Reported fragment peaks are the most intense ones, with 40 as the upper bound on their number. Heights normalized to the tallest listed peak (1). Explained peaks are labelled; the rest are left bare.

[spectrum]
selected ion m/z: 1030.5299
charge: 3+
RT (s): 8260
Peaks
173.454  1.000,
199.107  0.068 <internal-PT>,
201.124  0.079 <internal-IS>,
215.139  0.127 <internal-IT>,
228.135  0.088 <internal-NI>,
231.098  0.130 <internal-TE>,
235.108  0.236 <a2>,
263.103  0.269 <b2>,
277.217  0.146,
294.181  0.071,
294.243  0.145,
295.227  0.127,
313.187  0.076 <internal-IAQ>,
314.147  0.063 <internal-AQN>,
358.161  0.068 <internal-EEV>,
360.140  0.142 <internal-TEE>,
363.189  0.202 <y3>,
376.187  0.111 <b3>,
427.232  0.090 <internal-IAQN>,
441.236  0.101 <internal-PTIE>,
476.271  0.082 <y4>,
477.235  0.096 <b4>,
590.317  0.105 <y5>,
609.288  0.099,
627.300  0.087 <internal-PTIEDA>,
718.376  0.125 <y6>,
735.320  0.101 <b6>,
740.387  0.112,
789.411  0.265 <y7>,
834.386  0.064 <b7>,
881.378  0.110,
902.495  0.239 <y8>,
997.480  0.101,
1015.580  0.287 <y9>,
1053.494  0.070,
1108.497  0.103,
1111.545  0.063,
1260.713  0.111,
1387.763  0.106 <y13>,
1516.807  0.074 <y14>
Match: DFITEEVPTIEDAIEGAMLIIAQNISEK
Assignment confidence: 99%
PTMs: none
Matched intensity: 61%
Bonds covered: 14 of 27
Protein: Tex-like protein N-terminal domain protein (HMPREF0397_1448, D5RE13)
Location: 143-170
Neutral mass: 3088.568 Da
Order not fixed by the main ion series: D1-F2, P8-I14, G16-L19, S26-K28

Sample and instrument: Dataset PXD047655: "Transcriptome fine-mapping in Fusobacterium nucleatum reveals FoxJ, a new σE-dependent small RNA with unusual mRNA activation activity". The analysed material came from Fusobacterium nucleatum subsp. nucleatum ATCC 23726. Sample conditions: strain: ATCC 23726; material: cells; genome: NZ_CP028109.1. For digestion, trypsin was used. Instrument: Orbitrap Fusion (fragmentation by HCD).